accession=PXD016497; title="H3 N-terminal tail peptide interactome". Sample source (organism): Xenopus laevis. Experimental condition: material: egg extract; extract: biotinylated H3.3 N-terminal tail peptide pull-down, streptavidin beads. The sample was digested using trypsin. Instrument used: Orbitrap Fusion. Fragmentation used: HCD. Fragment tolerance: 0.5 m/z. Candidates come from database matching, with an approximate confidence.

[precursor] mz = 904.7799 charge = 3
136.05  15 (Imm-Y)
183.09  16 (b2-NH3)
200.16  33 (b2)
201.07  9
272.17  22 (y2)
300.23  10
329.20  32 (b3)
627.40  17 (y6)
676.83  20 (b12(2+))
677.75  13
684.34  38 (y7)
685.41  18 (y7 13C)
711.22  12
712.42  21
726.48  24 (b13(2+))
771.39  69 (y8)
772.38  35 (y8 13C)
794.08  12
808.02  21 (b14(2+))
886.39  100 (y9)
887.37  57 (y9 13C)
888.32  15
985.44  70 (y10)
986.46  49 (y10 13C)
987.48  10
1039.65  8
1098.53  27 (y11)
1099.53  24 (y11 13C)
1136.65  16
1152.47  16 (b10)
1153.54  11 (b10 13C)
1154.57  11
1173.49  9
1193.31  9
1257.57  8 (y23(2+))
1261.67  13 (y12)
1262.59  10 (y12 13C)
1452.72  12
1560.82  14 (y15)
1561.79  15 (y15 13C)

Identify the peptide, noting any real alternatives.
AQEIAM[+15.9949]QNHLPCVYLVDSGGANLPR [99%]

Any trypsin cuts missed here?
Missed cleavages: none.